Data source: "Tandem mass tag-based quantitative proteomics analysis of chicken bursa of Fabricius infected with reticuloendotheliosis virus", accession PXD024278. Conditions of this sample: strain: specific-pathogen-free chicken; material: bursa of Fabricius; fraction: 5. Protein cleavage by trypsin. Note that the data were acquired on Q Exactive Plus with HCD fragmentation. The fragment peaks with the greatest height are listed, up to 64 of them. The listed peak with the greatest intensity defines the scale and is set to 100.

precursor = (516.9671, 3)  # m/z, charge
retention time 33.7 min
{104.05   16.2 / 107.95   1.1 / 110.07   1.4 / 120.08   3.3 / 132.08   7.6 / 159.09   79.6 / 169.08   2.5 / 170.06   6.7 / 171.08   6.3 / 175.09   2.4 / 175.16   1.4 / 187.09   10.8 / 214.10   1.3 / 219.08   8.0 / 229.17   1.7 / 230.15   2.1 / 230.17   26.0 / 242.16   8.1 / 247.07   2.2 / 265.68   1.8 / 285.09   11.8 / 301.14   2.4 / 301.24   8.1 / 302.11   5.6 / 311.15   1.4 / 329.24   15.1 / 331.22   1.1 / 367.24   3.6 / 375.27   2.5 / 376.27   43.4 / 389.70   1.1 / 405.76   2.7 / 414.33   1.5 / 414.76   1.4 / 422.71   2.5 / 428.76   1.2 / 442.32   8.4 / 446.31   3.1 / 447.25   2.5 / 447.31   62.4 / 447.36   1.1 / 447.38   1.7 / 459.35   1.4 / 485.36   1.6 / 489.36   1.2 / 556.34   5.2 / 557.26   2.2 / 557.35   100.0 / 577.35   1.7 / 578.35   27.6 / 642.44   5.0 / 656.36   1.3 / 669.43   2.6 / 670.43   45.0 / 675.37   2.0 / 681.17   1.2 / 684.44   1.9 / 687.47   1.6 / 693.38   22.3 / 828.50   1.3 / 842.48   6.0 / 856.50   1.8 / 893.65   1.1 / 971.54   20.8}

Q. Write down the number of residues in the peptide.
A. It contains 9 residues.

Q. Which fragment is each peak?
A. 376.27 y1 +K[TMT6plex], 447.31 y2 +A, 578.35 y3 +M, 693.38 y4 +D, 329.24 b1 +[TMT6plex]-V, 442.32 b2 +I, 557.35 b3 +D, 670.43 b4 +L, 971.54 b6 +WD, 675.37 y4-H2O, 301.24 a1, 414.33 a2, 642.44 a4, 219.08 internal-DM-CO, 247.07 internal-DM, 302.11 internal-WD, 104.05 Imm-M, 159.09 Imm-W, 230.17 cleaved tag

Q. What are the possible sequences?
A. [TMT6plex]-VIDLWDMAK[TMT6plex], almost certain, 99%

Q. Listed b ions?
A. b1, b2, b3, b4 and b6.

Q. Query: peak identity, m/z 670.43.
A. Ion: b4. m/z: 670.43. Corresponds to the first 4 residues (VIDL), charge 1+.

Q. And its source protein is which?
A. Receptor-associated protein (rap, O57378), residues 247 to 255 (shared; other genes: 1).